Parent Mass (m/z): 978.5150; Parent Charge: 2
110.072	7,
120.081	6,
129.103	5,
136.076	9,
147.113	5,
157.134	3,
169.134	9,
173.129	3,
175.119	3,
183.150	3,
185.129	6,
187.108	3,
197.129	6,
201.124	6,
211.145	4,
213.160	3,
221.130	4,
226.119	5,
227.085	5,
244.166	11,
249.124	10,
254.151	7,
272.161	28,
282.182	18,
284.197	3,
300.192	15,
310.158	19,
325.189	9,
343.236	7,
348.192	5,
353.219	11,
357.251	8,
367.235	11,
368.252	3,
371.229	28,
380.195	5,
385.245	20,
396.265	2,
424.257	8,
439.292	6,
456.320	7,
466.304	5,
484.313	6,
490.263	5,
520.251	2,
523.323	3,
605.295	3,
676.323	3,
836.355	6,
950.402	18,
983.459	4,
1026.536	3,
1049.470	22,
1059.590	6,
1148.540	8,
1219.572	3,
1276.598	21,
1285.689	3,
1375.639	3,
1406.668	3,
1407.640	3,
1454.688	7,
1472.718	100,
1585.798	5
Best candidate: VSLALPVGAVVNC[Carbamidomethyl]ADNTGAK
ID confidence: almost certain, 99%
Mods: carbamidomethylation on C13
Precursor error: +0.4 ppm
Bonds covered: 14 of 19
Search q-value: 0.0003
Protein: 60S ribosomal protein L23, putative (Tb09.211.2630, Q38DP2)
Position in protein: 15-34
Observed mass: 1955.015 Da
Residues the ladder does not order: V1-S2, P6-V7, N16-A19
Peak assignments: 1472.718 is y15, 272.161 is int SLA, 371.229 is b4, 1049.470 is y10, 1276.598 is y13, 385.245 is int SLAL, 282.182 is b3-H2O, 950.402 is y9, 300.192 is b3, 367.235 is int LPVG, 353.219 is b4-H2O, 169.134 is int PV-CO, 325.189 is int PVGA, 424.257 is int PVGAV, 1148.540 is y11, 254.151 is int PVG, 456.320 is a5, 343.236 is a4, 185.129 is int LA, 836.355 is y8, 197.129 is int PV, 201.124 is y2-NH3, 484.313 is b5, 490.263 is y5, 1585.798 is y16, 129.103 is y1-H2O, 147.113 is y1, 466.304 is b5-H2O, 211.145 is int LP, 187.108 is b2, 1219.572 is y12, 676.323 is y7, 523.323 is int PVGAVV, 605.295 is y6, 183.150 is int LP-CO, 157.134 is int LA-CO

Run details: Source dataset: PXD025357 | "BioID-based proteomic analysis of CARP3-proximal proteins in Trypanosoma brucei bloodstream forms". Organism of origin: Trypanosoma brucei. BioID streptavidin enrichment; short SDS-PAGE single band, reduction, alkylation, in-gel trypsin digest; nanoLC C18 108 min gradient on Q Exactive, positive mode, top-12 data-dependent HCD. Sample conditions: material: cells; time: bloodstream form. Digested with trypsin. The measurements were made on Q Exactive. Fragment peaks have been charge-reduced to 1+ wherever their charge could be determined.